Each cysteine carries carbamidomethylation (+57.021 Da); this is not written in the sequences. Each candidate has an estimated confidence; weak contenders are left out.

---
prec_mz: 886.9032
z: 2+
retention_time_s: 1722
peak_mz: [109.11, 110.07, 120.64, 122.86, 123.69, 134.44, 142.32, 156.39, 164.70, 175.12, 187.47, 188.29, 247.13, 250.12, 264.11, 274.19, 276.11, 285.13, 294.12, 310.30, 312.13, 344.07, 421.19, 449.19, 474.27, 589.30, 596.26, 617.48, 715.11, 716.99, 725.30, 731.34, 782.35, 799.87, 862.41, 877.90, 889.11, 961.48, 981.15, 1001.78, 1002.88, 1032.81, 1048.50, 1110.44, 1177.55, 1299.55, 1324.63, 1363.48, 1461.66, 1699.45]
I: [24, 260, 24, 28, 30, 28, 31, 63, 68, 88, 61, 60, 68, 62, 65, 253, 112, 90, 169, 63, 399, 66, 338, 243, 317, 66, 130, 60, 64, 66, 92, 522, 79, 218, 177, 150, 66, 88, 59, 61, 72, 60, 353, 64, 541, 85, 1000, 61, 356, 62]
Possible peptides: {"SSHHFESVCLDAEVR": 0.99}
PTMs: only the fixed ones | Elemental formula: C74H113N23O26S | Monoisotopic mass: 1771.7948 Da | Precursor mass error: -1.7 ppm | Intensity explained: 78% | Cleavages seen: 11 of 14 | Precursor neutral mass: 1771.792 Da
Fragment matches: [(110.07, "immonium H"), (175.12, "y1+"), (274.19, "y2+"), (285.13, "internal HF"), (294.12, "b3-H2O+"), (312.13, "b3+"), (421.19, "a4+"), (449.19, "b4+"), (474.27, "y4+"), (589.30, "y5+"), (596.26, "b5+"), (725.30, "b6+"), (731.34, "y12++"), (799.87, "y13++"), (862.41, "y7+"), (877.90, "parent-H2O++"), (961.48, "y8+"), (1048.50, "y9+"), (1177.55, "y10+"), (1299.55, "b11+"), (1324.63, "y11+"), (1461.66, "y12+")]

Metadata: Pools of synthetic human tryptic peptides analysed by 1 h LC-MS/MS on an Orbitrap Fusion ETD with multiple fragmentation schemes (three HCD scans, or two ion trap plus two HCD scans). Experimental condition: run type: standard. Peptides were fragmented with HCD. Sample: chemically synthesised peptides.